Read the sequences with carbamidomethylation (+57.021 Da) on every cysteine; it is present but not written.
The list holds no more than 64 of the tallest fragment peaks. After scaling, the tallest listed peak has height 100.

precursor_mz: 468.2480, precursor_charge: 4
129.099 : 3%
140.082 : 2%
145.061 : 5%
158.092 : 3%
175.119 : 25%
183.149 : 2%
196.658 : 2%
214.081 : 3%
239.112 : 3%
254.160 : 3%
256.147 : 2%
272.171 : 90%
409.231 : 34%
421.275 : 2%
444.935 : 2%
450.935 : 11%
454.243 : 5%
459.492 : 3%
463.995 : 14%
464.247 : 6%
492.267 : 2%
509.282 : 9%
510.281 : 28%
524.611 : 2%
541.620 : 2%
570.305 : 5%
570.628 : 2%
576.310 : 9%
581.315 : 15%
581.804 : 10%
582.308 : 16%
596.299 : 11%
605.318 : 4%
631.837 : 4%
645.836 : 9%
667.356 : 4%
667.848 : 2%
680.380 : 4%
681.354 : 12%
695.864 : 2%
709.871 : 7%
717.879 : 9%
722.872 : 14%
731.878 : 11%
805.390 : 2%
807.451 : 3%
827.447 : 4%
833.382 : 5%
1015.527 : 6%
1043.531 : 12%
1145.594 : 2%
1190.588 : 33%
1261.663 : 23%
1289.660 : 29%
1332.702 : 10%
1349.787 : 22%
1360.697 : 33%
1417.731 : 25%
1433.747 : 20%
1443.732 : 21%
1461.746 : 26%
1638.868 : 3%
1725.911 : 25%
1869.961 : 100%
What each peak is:
145.06: b2
158.09: y1-17
175.12: y1
214.08: b3-18
239.11: int. TH
254.16: y2-18
272.17: y2
409.23: y3
454.24: b13^3+
464.00: precursor-17^4+
464.25: precursor-17^4+ M+1
492.27: y4-18
510.28: y4
581.32: y5
680.38: y6
722.87: b14-17^2+
805.39: a8
827.45: y7
833.38: b8
1015.53: a10
1043.53: b10
1190.59: b11
1261.66: a12
1289.66: b12
1332.70: a13
1349.79: y11
1360.70: b13
1433.75: a14
1443.73: b14-18
1461.75: b14
1638.87: y14
1725.91: y15
1869.96: precursor
Sequences that fit:
* GSSSSDRRPIFVATHPR (confidence 0.99)
Modified residues: none | Elemental formula: C79H128N28O25 | Monoisotopic mass: 1868.9605 Da | Precursor error: +1.3 ppm | Bonds covered: 11 of 16 | From protein: P-loop containing nucleoside triphosphate hydrolase protein (SMACR_08099, A0A8S8ZKT5) | Taxon: Sordaria macrospora | Precursor neutral mass: 1868.963 Da | Residues whose order the peaks leave open: G1-S2, S4-D6, P9-I10

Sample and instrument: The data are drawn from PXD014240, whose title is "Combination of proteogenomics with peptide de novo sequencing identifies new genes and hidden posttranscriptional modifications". The analysed material came from Sordaria macrospora. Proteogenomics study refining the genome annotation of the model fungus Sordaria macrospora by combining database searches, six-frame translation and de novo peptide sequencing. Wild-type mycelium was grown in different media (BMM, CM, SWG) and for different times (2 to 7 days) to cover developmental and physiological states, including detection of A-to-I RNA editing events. Recorded for this sample: strain: R19027 (wild type); genotype: wild type; genome: PRJNA391581; material: mycelium; time: 7 days; medium: BMM liquid medium; method: trypsin digestion, pH 8. Protease used: trypsin.